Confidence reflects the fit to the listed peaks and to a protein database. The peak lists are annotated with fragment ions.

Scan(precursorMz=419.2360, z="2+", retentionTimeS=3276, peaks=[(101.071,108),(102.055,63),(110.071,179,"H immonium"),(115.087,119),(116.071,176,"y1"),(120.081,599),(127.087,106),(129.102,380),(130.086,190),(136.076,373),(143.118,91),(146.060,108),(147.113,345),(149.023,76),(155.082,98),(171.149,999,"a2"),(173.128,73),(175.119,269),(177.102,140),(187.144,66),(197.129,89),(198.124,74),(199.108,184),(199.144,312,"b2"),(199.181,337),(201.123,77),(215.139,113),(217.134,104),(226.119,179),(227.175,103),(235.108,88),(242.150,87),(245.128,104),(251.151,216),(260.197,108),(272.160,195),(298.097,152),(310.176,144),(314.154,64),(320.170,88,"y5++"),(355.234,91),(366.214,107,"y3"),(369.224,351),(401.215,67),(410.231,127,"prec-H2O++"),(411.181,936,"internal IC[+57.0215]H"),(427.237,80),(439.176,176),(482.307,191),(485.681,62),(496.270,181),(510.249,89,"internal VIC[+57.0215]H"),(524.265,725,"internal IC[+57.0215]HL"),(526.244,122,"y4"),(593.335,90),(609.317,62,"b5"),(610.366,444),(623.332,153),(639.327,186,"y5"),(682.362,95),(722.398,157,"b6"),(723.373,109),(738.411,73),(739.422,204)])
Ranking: {"VVIC[+57.0215]HLP": 0.85}
Mods: carbamidomethylation on C4 | Molecular formula: C38H64N10O9S | Monoisotopic mass: 836.4578 Da | Bonds covered: 5 of 6 | From protein: Latent-transforming growth factor beta-binding protein 1 (LTBP1, Q14766) | Protein's organism: Homo sapiens | Termini: one end was not made by the enzyme

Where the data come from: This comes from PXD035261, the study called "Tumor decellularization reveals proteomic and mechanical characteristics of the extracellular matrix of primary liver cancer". Source species: Homo sapiens. The digesting enzyme was trypsin. Acquired on Orbitrap Fusion Lumos with HCD.